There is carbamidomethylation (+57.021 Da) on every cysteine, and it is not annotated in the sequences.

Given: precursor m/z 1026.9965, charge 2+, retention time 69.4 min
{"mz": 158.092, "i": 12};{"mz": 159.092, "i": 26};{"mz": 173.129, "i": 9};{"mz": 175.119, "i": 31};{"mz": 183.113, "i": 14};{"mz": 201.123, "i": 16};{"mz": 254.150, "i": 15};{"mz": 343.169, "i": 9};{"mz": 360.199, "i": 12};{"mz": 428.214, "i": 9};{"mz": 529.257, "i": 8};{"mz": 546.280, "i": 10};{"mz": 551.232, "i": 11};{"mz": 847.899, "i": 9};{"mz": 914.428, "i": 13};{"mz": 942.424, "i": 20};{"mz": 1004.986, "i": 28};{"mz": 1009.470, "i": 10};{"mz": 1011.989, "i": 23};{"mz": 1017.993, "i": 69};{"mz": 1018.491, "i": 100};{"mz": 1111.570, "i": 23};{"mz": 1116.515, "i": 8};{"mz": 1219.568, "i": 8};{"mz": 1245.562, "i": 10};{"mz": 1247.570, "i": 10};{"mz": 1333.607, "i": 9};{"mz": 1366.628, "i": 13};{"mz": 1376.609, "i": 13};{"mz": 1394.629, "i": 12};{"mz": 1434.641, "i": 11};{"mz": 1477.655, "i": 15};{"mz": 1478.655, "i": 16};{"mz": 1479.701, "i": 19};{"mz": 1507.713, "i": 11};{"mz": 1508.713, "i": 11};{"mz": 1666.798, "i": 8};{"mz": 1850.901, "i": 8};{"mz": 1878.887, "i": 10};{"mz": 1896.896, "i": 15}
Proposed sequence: LSASSLTMESFAFLWAGGR plus a sodium ion in place of a proton (+21.982 Da), site not determined
Conf.: weak
Ion assignments: 158.092 y1-NH3 | 159.092 immonium W | 173.129 a2 | 175.119 y1 | 183.113 b2-H2O | 201.123 b2 | 254.150 b3-H2O | 343.169 y4-NH3 | 360.199 y4 | 428.214 b5-H2O | 529.257 y5-NH3 | 546.280 y5 | 847.899 y15(2+) | 914.428 a9 | 942.424 b9 | 1017.993 p-H2O(2+) | 1018.491 p-NH3(2+) | 1111.570 y10 | 1219.568 a12 | 1245.562 y11-NH3 | 1247.570 b12 | 1366.628 a13 | 1376.609 b13-H2O | 1394.629 b13 | 1477.655 y13-NH3 | 1478.655 y13-NH3+i | 1507.713 b14 | 1508.713 b14+i | 1878.887 b18

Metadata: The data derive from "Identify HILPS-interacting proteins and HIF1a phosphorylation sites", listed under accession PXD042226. The origin of the sample is Homo sapiens. Experimental condition: material: in vitro kinase reaction (recombinant GST-HIF1a); treatment: kinase: PLK1 K82R (kinase-dead control). Peptides were produced with trypsin as the protease. Instrument and fragmentation method: Q Exactive, HCD.